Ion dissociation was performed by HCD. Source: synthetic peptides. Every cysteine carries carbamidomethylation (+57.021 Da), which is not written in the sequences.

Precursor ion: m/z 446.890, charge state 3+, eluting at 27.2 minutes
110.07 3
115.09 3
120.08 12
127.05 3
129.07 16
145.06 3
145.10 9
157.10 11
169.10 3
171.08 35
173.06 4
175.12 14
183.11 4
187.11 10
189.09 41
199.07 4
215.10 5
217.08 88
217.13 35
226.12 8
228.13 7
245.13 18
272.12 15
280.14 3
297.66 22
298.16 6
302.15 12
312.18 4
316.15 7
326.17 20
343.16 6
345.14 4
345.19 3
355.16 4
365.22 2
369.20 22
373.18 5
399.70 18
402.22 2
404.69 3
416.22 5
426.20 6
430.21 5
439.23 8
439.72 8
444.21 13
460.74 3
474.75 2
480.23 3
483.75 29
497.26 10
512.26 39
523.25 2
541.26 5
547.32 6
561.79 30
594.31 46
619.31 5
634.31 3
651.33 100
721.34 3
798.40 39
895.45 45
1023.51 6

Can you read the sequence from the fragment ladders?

The neutral mass calculated from the precursor m/z 446.890 and charge 3+ is 1337.648 Da.

We read the y series from the C-terminus, starting from water plus a proton (19.018):
y1 175.12: +156.10 = R
y2 312.18: +137.06 = H
y3 369.20: +57.02 = G
y4 497.26: +128.06 = Q
y5 594.31: +97.05 = P
y6 651.33: +57.02 = G
y7 798.40: +147.07 = F
y8 895.45: +97.05 = P
y ion 1023.51: +128.06 = maybe Q, or A + G; order not shown
MH+ minus the last y ion: 315.15 = a gap, left open

b ions read from the N-terminal end; the starting point is a proton (1.007):
b2 217.08: +216.07 = maybe D + T, or E + S; order not shown
b3 316.15: +99.07 = V
b ion 444.21: +128.06 = maybe Q, or A + G; order not shown
b ion 541.26: +97.05 = P

Putting the steps together: <gap 216.07>V<gap 128.06>PFGPQGHR. This is not a full sequence.

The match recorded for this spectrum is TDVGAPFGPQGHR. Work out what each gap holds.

TD weighs 216.075, for the gap of 216.07.
GA weighs 128.059, for the gap of 128.06.
Its calculated mass is 1337.648 Da, and the precursor gives 1337.648.

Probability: 0.99
Fragment annotation: 175.12 is y1, 312.18 is y2, 369.20 is y3, 497.26 is y4, 594.31 is y5, 297.66 is y5^2, 651.33 is y6, 326.17 is y6^2, 798.40 is y7, 399.70 is y7^2, 895.45 is y8, 483.75 is y9^2, 1023.51 is y10, 512.26 is y10^2, 561.79 is y11^2, 619.31 is y12^2, 217.08 is b2, 316.15 is b3, 444.21 is b5, 541.26 is b6, 480.23 is y4-17, 634.31 is y6-17, 439.72 is y8-17^2, 199.07 is b2-18, 355.16 is b4-18, 426.20 is b5-18, 523.25 is b6-18, 189.09 is a2, 416.22 is a5, 129.07 is int(GA), 157.10 is int(VG), 169.10 is int(AP), 187.11 is int(DV-28), 215.10 is int(DV), 217.13 is int(PF-28), 226.12 is int(PQ), 228.13 is int(VGA), 245.13 is int(PF), 272.12 is int(DVG), 302.15 is int(PFG), 343.16 is int(DVGA), 430.21 is int(FGPQ), 110.07 is imm(H), 120.08 is imm(F)